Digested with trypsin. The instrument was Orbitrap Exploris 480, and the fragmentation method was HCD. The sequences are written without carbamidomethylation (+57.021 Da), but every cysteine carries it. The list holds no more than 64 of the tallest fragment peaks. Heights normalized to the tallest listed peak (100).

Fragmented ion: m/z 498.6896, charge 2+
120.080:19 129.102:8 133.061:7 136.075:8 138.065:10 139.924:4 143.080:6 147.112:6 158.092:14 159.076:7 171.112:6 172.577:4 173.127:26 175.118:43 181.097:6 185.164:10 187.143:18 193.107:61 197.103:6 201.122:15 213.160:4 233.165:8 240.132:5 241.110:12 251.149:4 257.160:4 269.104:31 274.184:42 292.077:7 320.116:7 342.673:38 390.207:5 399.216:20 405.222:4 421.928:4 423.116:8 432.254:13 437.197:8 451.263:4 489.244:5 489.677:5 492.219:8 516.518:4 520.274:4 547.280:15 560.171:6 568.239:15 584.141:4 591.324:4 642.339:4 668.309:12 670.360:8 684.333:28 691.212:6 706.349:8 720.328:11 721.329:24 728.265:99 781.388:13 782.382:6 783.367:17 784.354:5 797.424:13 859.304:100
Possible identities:
1. HMCMMMR: 99%
Chemical formula: C37H65N13O9S5; Precursor mass error: +1.5 ppm; Explained intensity: 37%; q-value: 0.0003; Order not shown by the fragments: none
Peak annotations: 859.304 y6, 728.265 y5, 175.118 y1, 269.104 b2, 568.239 y4, 158.092 y1-NH3, 241.110 a2, 423.116 int. MCM, 437.197 y3, 691.212 b5, 560.171 b4, 489.677 precursor-H2O++